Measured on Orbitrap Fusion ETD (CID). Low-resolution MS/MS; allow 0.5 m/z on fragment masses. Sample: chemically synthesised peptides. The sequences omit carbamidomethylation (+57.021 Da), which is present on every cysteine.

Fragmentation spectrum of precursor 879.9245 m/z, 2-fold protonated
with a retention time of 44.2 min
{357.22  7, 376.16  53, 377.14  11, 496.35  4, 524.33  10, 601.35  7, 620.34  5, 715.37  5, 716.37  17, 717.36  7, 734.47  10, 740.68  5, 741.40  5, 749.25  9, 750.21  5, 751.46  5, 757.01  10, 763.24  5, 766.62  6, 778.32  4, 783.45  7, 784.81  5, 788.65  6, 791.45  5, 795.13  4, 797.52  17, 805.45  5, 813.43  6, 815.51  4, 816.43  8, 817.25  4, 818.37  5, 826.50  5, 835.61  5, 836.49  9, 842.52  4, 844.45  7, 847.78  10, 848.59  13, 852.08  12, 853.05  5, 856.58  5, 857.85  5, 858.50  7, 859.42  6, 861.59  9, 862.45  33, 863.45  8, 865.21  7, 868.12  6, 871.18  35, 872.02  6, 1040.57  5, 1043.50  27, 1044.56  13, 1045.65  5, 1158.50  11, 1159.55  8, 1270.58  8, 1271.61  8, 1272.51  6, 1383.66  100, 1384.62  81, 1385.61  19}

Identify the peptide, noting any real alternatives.
MDIQLDPARDDLPLM[Oxidation] 0.99

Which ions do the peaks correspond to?
1383.66 (b12) | 1384.62 (b12 M+1) | 376.16 (y3) | 871.18 (parent-H2O²⁺) | 1043.50 (y9) | 797.52 (b14²⁺) | 716.37 (b6) | 1044.56 (y9 M+1) | 1158.50 (y10) | 377.14 (y3 M+1) | 757.01 (y13²⁺) | 1270.58 (b11) | 1271.61 (y11) | 1159.55 (y10 M+1) | 717.36 (b6 M+1) | 601.35 (b5) | 813.43 (b7) | 1272.51 (y11 M+1) | 1040.57 (b9)